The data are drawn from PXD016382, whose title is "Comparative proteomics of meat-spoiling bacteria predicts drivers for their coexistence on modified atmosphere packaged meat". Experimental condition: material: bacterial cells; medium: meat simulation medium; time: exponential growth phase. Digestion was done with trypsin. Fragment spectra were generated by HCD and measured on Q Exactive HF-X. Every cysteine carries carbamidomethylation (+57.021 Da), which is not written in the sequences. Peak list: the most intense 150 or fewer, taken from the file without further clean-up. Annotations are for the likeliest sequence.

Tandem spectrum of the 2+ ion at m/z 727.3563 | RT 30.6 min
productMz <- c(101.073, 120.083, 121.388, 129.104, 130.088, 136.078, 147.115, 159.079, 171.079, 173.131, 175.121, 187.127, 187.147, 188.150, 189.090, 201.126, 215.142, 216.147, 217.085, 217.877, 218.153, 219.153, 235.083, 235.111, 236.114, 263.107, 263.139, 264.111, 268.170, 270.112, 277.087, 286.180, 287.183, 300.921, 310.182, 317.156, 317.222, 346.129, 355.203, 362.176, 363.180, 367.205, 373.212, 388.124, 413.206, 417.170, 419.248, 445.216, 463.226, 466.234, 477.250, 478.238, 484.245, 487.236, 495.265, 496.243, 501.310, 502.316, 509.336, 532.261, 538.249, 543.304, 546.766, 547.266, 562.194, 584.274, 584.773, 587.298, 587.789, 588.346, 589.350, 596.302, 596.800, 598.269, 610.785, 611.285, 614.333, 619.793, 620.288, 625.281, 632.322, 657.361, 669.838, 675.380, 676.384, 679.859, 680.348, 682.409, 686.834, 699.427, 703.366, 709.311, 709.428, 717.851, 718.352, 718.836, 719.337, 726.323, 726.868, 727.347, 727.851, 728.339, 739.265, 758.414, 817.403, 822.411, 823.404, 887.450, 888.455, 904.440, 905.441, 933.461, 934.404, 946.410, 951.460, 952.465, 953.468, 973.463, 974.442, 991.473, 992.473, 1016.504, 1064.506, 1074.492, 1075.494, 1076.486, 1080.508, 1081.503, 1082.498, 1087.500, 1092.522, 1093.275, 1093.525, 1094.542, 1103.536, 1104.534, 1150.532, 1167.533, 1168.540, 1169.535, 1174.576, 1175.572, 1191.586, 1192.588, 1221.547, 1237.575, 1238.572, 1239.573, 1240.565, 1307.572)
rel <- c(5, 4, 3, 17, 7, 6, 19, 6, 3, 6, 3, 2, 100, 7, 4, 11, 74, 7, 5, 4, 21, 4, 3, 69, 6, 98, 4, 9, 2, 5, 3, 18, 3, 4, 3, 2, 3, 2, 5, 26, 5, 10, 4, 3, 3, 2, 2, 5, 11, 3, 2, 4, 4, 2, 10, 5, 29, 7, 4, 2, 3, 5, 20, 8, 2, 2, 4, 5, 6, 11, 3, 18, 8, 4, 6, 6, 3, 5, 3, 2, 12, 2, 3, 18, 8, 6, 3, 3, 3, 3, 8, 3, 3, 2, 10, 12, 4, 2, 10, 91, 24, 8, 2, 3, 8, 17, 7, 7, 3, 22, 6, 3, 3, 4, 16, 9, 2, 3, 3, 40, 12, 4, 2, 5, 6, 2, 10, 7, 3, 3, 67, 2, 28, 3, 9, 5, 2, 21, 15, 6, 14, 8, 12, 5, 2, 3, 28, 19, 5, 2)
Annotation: 147.115 = y1 | 310.182 = y2 | 367.205 = y3 | 495.265 = y4 | 632.322 = y5 | 703.366 = y6 | 817.403 = y7 | 904.440 = y8 | 991.473 = y9 | 496.243 = y9++ | 1092.522 = y10 | 546.766 = y10++ | 1191.586 = y11 | 596.302 = y11++ | 669.838 = y12++ | 263.107 = b2 | 362.176 = b3 | 463.226 = b4 | 1087.500 = b10 | 1307.572 = b12 | 129.104 = y1-H2O | 130.088 = y1-NH3 | 477.250 = y4-H2O | 478.238 = y4-NH3 | 973.463 = y9-H2O | 974.442 = y9-NH3 | 487.236 = y9-H2O++ | 1075.494 = y10-NH3 | 538.249 = y10-NH3++ | 1174.576 = y11-NH3 | 587.298 = y11-H2O++ | 587.789 = y11-NH3++ | 445.216 = b4-H2O | 235.111 = a2 | 718.352 = precursor-H2O++ | 718.836 = precursor-NH3++ | 727.347 = precursor++ | 171.079 = internal TS-H2O | 173.131 = internal VT-CO | 189.090 = internal TS | 201.126 = internal VT | 101.073 = imm Q | 120.083 = imm F | 136.078 = imm Y | 236.114 = a2 isotope | 264.111 = b2 isotope | 363.180 = b3 isotope | 547.266 = y10++ isotope | 596.800 = y11++ isotope | 719.337 = precursor-NH3++ isotope | 727.851 = precursor++ isotope | 905.441 = y8 isotope | 992.473 = y9 isotope | 1093.525 = y10 isotope | 1175.572 = y11-NH3 isotope | 1192.588 = y11 isotope
Shortlist:
1) DFVTSSNAHQGYK	fairly confident, 90%
Molecular formula: C63H92N18O22
Monoisotopic mass: 1452.6634 Da
Precursor error: +23.8 ppm
Matched intensity: 53%
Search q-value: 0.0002
Protein: Protein-tyrosine-phosphatase (CKN69_04970, A0A5F0N2M3)
Protein positions: 125-137
Taxon: Carnobacterium divergens
Measured neutral mass: 1452.698 Da
Residues whose order the peaks leave open: none